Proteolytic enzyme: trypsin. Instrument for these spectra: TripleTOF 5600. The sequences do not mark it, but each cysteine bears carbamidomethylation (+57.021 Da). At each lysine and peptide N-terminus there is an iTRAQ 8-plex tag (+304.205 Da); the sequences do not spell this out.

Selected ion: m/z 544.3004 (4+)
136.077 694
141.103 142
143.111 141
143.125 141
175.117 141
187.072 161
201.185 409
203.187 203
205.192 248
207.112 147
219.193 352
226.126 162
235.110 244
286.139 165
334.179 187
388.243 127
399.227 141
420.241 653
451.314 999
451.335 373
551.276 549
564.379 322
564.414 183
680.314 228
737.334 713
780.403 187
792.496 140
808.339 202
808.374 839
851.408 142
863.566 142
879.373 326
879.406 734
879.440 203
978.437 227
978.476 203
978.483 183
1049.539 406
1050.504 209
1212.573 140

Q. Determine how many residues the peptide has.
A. It contains 15 residues.

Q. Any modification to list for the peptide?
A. No, none to report.

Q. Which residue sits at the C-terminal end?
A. The residue is lysine (K).

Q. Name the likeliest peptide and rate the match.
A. DMEGAAVAYVADLLK
Estimated confidence: 99%

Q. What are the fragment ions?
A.
451.314: y1
808.374: b5
879.406: b6
737.334: b4
136.077: immonium Y
420.241: b1
551.276: b2
1049.539: b8
680.314: b3
978.483: b7
286.139: int VAD
187.072: int EG
863.566: y5
792.496: y4
1212.573: b9
388.243: y4-17(2+)

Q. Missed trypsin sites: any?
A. The peptide contains none.